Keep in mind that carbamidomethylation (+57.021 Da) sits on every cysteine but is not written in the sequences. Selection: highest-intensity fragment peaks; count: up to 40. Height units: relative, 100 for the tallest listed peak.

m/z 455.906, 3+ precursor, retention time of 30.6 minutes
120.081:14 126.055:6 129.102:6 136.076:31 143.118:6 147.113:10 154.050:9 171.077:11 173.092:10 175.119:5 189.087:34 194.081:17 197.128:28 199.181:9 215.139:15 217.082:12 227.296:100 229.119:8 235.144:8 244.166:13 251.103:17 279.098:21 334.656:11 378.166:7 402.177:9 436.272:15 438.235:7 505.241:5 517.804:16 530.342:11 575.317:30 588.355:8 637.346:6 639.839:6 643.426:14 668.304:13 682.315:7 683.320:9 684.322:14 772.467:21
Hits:
#1 SEDYVELVQRK	0.99
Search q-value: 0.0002 | Protein match: Multifunctional procollagen lysine hydroxylase and glycosyltransferase LH3 (PLOD3, O60568) | Position in protein: 441-451 | Order not fixed by the main ion series: V8-R10
Fragment assignments: 129.102 [y1-H2O], 136.076 [Y immonium], 147.113 [y1], 189.087 [a2], 217.082 [b2], 378.166 [internal-DYV], 436.272 [y7(2+)], 517.804 [y8(2+)], 530.342 [y4], 575.317 [y9(2+)], 639.839 [y10(2+)], 643.426 [y5], 772.467 [y6]

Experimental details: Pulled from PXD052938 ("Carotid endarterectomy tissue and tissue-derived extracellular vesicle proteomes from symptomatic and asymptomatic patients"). The sample under study is from Homo sapiens. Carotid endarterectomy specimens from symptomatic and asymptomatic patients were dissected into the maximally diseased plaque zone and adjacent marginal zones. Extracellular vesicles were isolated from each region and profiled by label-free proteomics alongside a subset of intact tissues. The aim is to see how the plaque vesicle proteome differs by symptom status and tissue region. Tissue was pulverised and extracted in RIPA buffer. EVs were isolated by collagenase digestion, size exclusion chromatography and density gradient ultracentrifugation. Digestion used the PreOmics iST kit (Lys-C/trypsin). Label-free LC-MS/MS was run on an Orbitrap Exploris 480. Peptides were generated by digestion with trypsin. Fragmentation was carried out by HCD, with Orbitrap Exploris 480 as the instrument.